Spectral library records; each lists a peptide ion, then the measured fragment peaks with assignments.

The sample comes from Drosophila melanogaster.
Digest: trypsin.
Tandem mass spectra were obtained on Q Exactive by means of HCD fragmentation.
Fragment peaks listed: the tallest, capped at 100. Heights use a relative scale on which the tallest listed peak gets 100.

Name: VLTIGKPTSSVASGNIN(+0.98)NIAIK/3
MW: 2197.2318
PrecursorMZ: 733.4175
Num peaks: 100
101.071 8
102.055 5
110.072 17
120.081 15
129.102 49 y1-H2O
130.087 20 y1-NH3
136.076 38
143.118 5 int. IG-CO
145.061 5 int. SG
147.113 40 y1
157.133 6 int. IA-CO
159.076 10 int. AS
159.113 5 int. SV-CO
171.113 8 int. IG
173.129 8
175.119 13
185.130 5 int. IA
185.165 100 a2
186.124 42 int. GK
187.109 6 int. SV
187.144 30 int. LT-CO
197.130 6 int. LT-H2O
199.108 8 int. PT
199.181 6
200.139 9 int. NI-CO
201.124 6 int. IN(+0.98)-CO
213.160 64 b2
215.139 23 int. LT
228.135 9 int. NI
229.117 5 int. IN(+0.98)
230.077 11 int. N(+0.98)N
237.123 14
250.119 5
259.104 11 int. SGN
260.197 20 y2
265.118 16
268.128 5
278.113 8
296.197 29 b3-H2O
299.171 6 int. NIA
299.208 6 int. IGK
314.207 30 b3
322.187 25
330.139 6 int. ASGN
331.235 25 y3
343.160 13 int. NIN(+0.98)
355.161 7
378.204 9
381.284 6
400.256 6 int. TIGK
409.280 11 b4-H2O
414.197 16 int. N(+0.98)NIA
444.319 13 y4
454.230 7
472.239 7 int. PTSSV
474.780 9
483.784 8 b10-H2O^2+
487.719 7
527.285 7
534.774 8
540.282 6
543.275 6 int. PTSSVA
547.308 5
554.280 20
558.362 27 y5
573.144 20
574.137 8
657.359 9
670.789 6
671.385 6
673.390 67 y6
684.369 10
692.830 8
693.328 9
715.218 8
716.215 9
728.396 9
754.410 7
772.424 8
785.387 6
786.474 21 y7
837.372 14
841.485 5
871.492 6
900.521 13 y8
940.520 5
942.523 10
957.537 26 y9
966.562 17 b10-H2O
974.456 10
975.426 6
984.573 21 b10
994.055 5
1027.559 6
1044.570 29 y10
1083.638 7 b11
1098.593 6
1107.558 11
1115.608 19 y11
1586.833 8 y16
Match probability: 95%

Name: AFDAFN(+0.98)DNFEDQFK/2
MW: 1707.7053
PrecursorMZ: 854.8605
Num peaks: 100
101.071 6 Q immonium
102.055 5 E immonium
103.054 3
110.071 12
120.081 100 F immonium
129.066 3
129.102 14 y1-H2O
130.086 9 y1-NH3
136.076 14
141.066 3
145.097 2
147.113 13 y1
155.081 3
157.097 2
159.076 6 int. DA-CO
159.091 5
169.133 3
173.092 4
173.128 4
175.120 4
183.149 2
185.092 3
186.087 3
187.071 7 int. DA
191.118 69 a2
197.128 3
201.087 3
201.123 11
211.143 2
217.099 3
217.133 3
219.113 40 b2
227.066 2
228.133 2
229.117 6
230.077 3 int. DN
235.106 3 int. FD-CO
242.112 2
244.092 7 int. DQ
244.165 3
245.128 4
258.106 4
262.118 2 int. NF
262.154 3
263.102 24 int. FD
276.134 3 int. QF
277.116 3 int. FE
279.134 3
289.117 3
293.164 5
294.181 11 y2
313.150 2
316.119 3
321.161 4
334.139 89 b3
345.103 4 int. N(+0.98)DN
355.122 2 int. EDQ-H2O
360.155 3
362.133 5
373.134 2 int. EDQ
377.182 5 a4
378.129 3 int. FN(+0.98)D
391.159 2 int. NFE
392.141 2 int. FED
404.228 7 y3-H2O
405.175 13 b4
405.216 9 y3-NH3
406.170 2
422.240 11 y3
435.203 2
436.185 7
447.149 2
492.168 4 int. FN(+0.98)DN
506.178 2
507.230 3
537.266 18 y4
544.276 4
594.216 2
604.186 2
613.332 2
621.209 4
648.298 3 y5-H2O
666.308 12 y5
717.409 2
736.233 3
813.375 9 y6
864.296 2
883.302 2
887.522 3
910.388 3 y7-NH3
927.429 16
1011.361 2
1025.424 2 y8-NH3
1042.445 12 y8
1139.454 2 y9-H2O
1140.449 5 y9-NH3
1157.472 29 y9
1304.541 15 y10
1375.580 4 y11
1490.607 5 y12
Match probability: 99%

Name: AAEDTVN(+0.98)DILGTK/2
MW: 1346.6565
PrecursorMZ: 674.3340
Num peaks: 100
101.071 5
102.055 14 E immonium
103.055 4
110.072 5
115.087 27 a2
120.081 100
128.071 3
129.102 36 y1-H2O
130.086 25 y1-NH3
134.060 3
136.076 8
143.081 36 b2
145.061 7
147.113 48 y1
150.055 5
155.082 3
162.091 6
169.134 4
173.092 8
173.128 8
175.119 8
176.034 7
183.149 3
184.072 3
187.144 21
199.071 4
199.108 3
199.180 5
201.087 7
201.123 6
205.097 4
207.113 24
215.139 11
216.098 3
217.079 5
217.098 4
226.119 5
227.066 7
227.175 6
228.134 4
235.072 5
235.108 12
244.130 4 a3
245.076 9
248.160 5 y2
260.196 15
263.065 4
272.126 6 b3
274.118 5
305.182 18 y3
310.104 3
316.114 5 int. AED
317.217 9
328.113 9 int. EDT-H2O
344.147 6 int. N(+0.98)DI
346.127 4 int. EDT
361.245 9
376.190 5
381.177 5
387.150 3 b4
399.149 3
418.266 13 y4
464.286 9
470.188 4 b5-H2O
488.203 4 b5
508.312 7
531.352 10 y5
563.732 5
572.240 7
578.246 5
578.742 5
581.248 10
587.248 8
590.254 8
596.255 14
602.255 6
605.259 15
609.254 4
611.258 9
618.263 3
618.768 4
620.263 7
623.339 3
627.261 4
633.269 7
642.273 5
646.378 9 y6
761.404 44 y7
763.398 3
781.414 6
804.412 3
860.471 20 y8
905.474 5
925.460 5
961.519 13 y9
1019.509 9
1076.559 10
1077.548 6
1132.596 6
1205.580 3 y11
Match probability: 99%

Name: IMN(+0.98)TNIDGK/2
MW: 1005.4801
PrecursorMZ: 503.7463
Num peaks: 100
101.072 3
102.055 6
104.053 16 M immonium
116.071 2
120.081 5
124.112 9
127.087 2
129.103 23 y1-H2O
130.086 7 y1-NH3
136.076 11
138.055 6
141.066 2
143.118 2
145.097 3
147.113 9 y1
155.082 5
155.118 6
158.092 4
166.086 63
169.134 100
171.076 4
171.113 3
172.115 4
173.092 5
173.129 4
175.119 20
183.113 12
186.124 3 y2-H2O
187.107 2 y2-NH3
197.129 5
199.071 4
200.140 5
201.124 5
204.135 19 y2
205.064 4
215.139 4
216.098 5
217.082 2
217.137 77 a2
219.080 2
228.134 5
229.119 2
230.084 4
240.134 2
244.165 2
245.133 6 b2
247.111 5
256.129 2
271.177 3
288.203 4
299.062 2
301.150 4 y3-H2O
302.099 2
303.177 9
313.115 10 int. N(+0.98)TN-H2O
319.161 27 y3
331.124 20 int. N(+0.98)TN
338.182 3
359.240 11
386.212 4
399.187 3
416.211 5
421.722 11
427.183 4
432.245 11 y4
444.208 10 int. N(+0.98)TNI
458.309 20
471.252 6
471.760 3
529.260 2 y5-NH3
546.290 11 y5
559.235 7
567.285 5
573.337 12
575.248 4 b5
583.337 4
604.346 2
619.831 3
629.312 2
638.326 2
644.263 4
647.338 18 y6
690.273 4
702.378 7
727.328 2
732.383 2
733.394 7
742.387 3
744.352 5 y7-H2O
745.348 6
759.400 53
762.364 56 y7
769.383 4
839.430 2
842.437 11
871.388 2
875.387 4 y8-H2O
893.402 22 y8
906.427 4
936.493 3
Match probability: 99%